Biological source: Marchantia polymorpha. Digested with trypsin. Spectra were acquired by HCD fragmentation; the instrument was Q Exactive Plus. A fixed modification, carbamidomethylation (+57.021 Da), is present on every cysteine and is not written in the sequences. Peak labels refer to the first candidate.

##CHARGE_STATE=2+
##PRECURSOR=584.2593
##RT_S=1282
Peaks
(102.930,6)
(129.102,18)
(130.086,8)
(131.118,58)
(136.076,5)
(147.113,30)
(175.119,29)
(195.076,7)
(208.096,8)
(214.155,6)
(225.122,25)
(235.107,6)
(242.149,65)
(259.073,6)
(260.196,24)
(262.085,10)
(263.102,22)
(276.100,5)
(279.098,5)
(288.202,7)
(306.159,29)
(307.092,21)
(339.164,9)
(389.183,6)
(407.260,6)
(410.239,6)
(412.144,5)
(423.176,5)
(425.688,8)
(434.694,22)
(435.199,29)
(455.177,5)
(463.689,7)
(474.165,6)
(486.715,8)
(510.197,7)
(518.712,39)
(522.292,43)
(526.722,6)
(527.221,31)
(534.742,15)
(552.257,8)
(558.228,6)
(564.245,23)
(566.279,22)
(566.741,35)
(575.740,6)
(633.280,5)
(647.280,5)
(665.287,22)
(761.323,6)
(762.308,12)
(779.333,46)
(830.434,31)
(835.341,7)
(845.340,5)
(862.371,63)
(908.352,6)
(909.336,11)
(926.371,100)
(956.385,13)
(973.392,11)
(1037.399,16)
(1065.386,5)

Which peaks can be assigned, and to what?
175.119 y1, 306.159 y2, 435.199 y3, 564.245 y4, 665.287 y5, 779.333 y6, 926.371 y7, 463.689 y7++, 242.149 b2, 389.183 b3, 647.280 y5-H2O, 761.323 y6-H2O, 762.308 y6-NH3, 862.371 y7-CH4SO, 908.352 y7-H2O, 909.336 y7-NH3, 455.177 y7-NH3++, 1037.399 y8-NH3, 518.712 y8-H2O++, 225.122 b2-NH3, 845.340 b7-NH3, 214.155 a2, 552.257 precursor-CH4SO++, 262.085 int(M[Oxidation]N), 276.100 int(QM[Oxidation])

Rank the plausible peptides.
LQM[Oxidation]NTEEMR
Assignment confidence: 99%
Alternative assignments: none found

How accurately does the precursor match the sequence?
Taking 584.2603 as the calculated m/z, the error equals -1.7 ppm.

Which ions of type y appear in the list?
y1, y2, y3, y4, y5, y6 and y7.

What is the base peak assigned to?
m/z 926.371 is due to y7, that is, the last 7 residues (MNTEEMR), charge 1+.

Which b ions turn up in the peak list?
b2 and b3.